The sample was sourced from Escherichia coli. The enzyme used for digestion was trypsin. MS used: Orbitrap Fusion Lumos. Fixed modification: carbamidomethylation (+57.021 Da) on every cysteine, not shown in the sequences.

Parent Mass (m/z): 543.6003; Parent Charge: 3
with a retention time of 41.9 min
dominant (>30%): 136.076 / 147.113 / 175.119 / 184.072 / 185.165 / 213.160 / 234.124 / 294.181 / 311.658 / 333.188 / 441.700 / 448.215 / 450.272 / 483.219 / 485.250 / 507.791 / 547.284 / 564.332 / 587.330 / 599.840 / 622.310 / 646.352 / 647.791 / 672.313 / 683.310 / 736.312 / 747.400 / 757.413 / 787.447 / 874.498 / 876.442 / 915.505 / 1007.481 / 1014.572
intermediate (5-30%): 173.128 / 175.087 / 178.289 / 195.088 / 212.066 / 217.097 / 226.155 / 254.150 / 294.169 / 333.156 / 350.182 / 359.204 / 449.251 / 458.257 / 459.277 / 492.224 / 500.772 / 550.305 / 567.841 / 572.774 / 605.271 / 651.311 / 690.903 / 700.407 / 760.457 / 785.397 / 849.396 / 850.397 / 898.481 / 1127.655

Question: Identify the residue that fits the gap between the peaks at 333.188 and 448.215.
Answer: Gap 115.027: aspartate (D), residue mass 115.027.

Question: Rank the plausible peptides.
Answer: HSLFHMETVVDASR
Match confidence: 99%

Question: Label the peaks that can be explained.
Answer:
  175.12 y1
  234.12 b4-H2O++
  311.66 b5++
  333.19 y3
  441.70 b7++
  448.22 y4
  483.22 b8-H2O++
  485.25 b4
  492.22 b8++
  547.28 y5
  572.77 y10++
  622.31 b5
  646.35 y6
  747.40 y7
  876.44 y8
  1007.48 y9

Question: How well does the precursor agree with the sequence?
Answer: The calculated value is m/z 543.5998, and the resulting error is +0.9 ppm.

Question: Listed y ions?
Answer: y1, y3, y4, y5, y6, y7, y8, y9 and y10.

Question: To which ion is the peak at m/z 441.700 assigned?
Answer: The identity of the m/z 441.700 peak is b7++: the first 7 residues (HSLFHME), charge 2+.